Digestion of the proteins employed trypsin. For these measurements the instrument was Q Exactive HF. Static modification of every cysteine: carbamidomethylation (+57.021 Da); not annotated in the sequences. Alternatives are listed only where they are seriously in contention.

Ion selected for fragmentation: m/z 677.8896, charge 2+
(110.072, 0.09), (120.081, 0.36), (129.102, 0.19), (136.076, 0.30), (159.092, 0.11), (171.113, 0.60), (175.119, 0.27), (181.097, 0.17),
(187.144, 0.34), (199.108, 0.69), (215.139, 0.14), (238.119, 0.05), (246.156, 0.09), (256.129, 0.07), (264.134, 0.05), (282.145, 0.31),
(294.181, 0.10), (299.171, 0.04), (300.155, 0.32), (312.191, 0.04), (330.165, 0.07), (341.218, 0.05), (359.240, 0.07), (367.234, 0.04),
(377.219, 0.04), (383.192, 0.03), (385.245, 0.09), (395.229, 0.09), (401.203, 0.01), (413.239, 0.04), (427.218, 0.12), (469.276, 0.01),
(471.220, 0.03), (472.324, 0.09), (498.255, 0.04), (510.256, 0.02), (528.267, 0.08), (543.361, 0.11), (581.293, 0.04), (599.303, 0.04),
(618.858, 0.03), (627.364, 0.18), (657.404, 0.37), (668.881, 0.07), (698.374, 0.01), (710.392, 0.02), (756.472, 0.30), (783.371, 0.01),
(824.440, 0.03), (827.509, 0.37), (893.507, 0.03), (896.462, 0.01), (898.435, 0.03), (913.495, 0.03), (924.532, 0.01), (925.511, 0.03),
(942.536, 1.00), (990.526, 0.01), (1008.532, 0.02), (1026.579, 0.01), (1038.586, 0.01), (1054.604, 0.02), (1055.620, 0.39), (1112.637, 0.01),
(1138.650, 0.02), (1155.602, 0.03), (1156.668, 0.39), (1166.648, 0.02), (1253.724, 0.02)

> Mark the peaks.
175.119 is y1; 246.156 is y2; 359.240 is y3; 472.324 is y4; 543.361 is y5; 657.404 is y6; 756.472 is y7; 827.509 is y8; 942.536 is y9; 1055.620 is y10; 1156.668 is y11; 1253.724 is y12; 627.364 is y12(2+); 199.108 is b2; 300.155 is b3; 413.239 is b4; 528.267 is b5; 599.303 is b6; 698.374 is b7; 924.532 is y9-18; 925.511 is y9-17; 1038.586 is y10-17; 1138.650 is y11-18; 181.097 is b2-18; 282.145 is b3-18; 395.229 is b4-18; 510.256 is b5-18; 581.293 is b6-18; 171.113 is a2; 385.245 is a4; 668.881 is precursor-18(2+); 187.144 is internal TI-28; 215.139 is internal TI; 294.181 is internal PTI-18; 299.171 is internal NAL; 312.191 is internal PTI; 330.165 is internal TID; 401.203 is internal TIDA; 427.218 is internal PTID; 498.255 is internal PTIDA

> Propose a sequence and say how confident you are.
TPTIDAVNALLAR (prob. 0.99)

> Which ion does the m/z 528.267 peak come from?
m/z 528.267 is b5: the first 5 residues (TPTID), charge 1+.

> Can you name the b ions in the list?
b2, b3, b4, b5, b6 and b7.